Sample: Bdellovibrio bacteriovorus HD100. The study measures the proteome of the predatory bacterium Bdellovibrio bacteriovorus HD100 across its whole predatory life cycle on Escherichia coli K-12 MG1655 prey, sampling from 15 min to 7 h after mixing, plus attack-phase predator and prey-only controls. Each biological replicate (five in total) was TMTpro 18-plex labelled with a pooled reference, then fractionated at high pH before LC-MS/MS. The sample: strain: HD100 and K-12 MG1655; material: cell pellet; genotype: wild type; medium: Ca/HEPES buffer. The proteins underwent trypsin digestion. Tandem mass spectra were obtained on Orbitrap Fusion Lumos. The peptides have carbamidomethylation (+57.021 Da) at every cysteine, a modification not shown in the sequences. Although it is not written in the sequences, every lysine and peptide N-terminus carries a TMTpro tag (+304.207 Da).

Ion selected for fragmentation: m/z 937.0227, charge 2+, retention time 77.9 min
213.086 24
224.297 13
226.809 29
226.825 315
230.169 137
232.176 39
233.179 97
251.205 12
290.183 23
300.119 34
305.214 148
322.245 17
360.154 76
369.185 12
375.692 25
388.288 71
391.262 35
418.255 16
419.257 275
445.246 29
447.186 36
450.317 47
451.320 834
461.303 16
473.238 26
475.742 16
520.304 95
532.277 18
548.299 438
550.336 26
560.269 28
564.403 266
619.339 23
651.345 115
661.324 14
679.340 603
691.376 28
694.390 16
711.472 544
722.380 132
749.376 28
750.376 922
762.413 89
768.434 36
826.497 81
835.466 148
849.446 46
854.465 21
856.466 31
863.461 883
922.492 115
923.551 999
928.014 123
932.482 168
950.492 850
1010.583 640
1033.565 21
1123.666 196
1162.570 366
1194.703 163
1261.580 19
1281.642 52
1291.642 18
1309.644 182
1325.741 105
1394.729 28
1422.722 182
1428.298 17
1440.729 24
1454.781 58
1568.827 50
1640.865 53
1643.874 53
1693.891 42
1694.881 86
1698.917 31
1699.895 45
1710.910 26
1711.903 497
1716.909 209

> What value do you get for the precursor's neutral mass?
M = (m/z − 1.00728) × 2 = 1872.031 Da.

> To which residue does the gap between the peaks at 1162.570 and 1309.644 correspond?
The gap equals 147.074 and corresponds to phenylalanine (F), which has a residue mass of 147.068.

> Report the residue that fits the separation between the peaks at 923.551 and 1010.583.
The difference is 87.032, which corresponds to serine (S), residue mass 87.032.

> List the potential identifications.
NEMALSPDFIK (almost certain, 99%)

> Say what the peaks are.
213.086: int. PD
300.119: int. SPD
305.214: cleaved tag
360.154: int. PDF
391.262: a1
419.257: b1
447.186: int. SPDF
451.320: y1
473.238: int. PDFI
520.304: a2
548.299: b2
564.403: y2
651.345: a3
661.324: b3-H2O
679.340: b3
711.472: y3
722.380: a4
750.376: b4
826.497: y4
835.466: a5
863.461: b5
922.492: a6
923.551: y5
928.014: p-H2O(2+)
932.482: b6-H2O
950.492: b6
1010.583: y6
1123.666: y7
1162.570: b8
1194.703: y8
1281.642: a9
1309.644: b9
1325.741: y9
1394.729: a10
1422.722: b10
1454.781: y10

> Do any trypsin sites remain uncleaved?
The peptide contains none.